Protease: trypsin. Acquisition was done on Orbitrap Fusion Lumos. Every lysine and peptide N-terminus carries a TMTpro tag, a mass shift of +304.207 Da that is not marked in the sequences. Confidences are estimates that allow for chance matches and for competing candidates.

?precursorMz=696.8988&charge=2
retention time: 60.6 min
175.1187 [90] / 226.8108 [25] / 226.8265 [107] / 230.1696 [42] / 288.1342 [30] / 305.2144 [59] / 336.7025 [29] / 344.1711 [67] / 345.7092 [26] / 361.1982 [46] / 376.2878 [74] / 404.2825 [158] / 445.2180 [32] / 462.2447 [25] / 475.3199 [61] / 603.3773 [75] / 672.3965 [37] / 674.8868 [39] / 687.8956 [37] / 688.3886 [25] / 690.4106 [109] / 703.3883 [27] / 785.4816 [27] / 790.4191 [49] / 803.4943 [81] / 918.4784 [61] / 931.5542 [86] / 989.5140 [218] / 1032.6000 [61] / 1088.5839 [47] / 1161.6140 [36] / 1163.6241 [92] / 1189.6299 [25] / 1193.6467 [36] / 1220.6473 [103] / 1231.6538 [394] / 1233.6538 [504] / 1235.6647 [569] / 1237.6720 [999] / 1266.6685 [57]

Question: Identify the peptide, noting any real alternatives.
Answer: {"VAQSLQTWR": "99%"}

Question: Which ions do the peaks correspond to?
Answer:
y1	175.1187
tag ion	305.2144
y2-17	344.1711
y2	361.1982
a1	376.2878
b1	404.2825
y3-17	445.2180
y3	462.2447
b2	475.3199
b3	603.3773
b4-18	672.3965
precursor-18^2+	687.8956
precursor-17^2+	688.3886
b4	690.4106
y5	703.3883
b5-18	785.4816
y6	790.4191
b5	803.4943
y7	918.4784
b6	931.5542
y8	989.5140
b7	1032.6000

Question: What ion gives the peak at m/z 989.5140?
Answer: The peak at m/z 989.5140 is the ion y8, which here means the last 8 residues (AQSLQTWR), charge 1+.

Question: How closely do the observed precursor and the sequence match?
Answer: Calc. m/z 696.8996, error -1.1 ppm.

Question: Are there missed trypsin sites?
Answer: No.